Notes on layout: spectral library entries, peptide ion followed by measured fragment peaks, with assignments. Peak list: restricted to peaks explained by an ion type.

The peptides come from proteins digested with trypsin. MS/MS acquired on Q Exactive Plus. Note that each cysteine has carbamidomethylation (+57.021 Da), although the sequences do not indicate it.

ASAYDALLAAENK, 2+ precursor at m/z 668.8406
129.1022 21 y1-H2O
131.0815 28 a2
136.0756 75 immonium Y
141.0657 20 b2-H2O
147.1125 12 y1
159.0764 33 b2
199.1805 11 int(LL-CO)
207.1124 29 int(AY-CO)
212.1027 100 b3-H2O
227.1743 10 int(LL)
230.1132 24 b3
235.1074 8 int(AY)
261.1552 42 y2
279.0973 16 int(YD)
300.1556 13 int(DAL)
350.1337 36 int(AYD)
372.1870 21 y3-H2O
390.1978 22 y3
421.1709 9 int(AYDA)
437.1663 8 int(SAYD)
461.2352 54 y4
490.1908 19 b5-H2O
508.2040 13 b5
532.2717 86 y5
645.3558 90 y6
758.4398 61 y7
829.4767 59 y8
944.5029 91 y9
1107.5646 50 y10
1178.6036 23 y11
Assignment confidence: 0.99

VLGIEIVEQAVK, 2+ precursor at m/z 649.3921
101.0710 6 immonium Q
129.1018 24 y1-H2O
130.0862 6 y1-NH3
143.1181 21 int(LG-CO)
147.1120 17 y1
171.1122 12 int(LG)
185.1644 100 a2
201.1223 12 int(VE-CO)
213.1592 48 b2
229.1170 6 int(VE)
270.1801 42 b3
300.1537 6 int(GIE)
413.2383 11 int(LGIE)
445.2758 12 y4
512.3064 6 b5
574.3174 18 y5
673.3836 23 y6
786.4736 36 y7
915.5121 59 y8
1028.5924 6 y9
1085.6185 79 y10
Assignment confidence: 0.99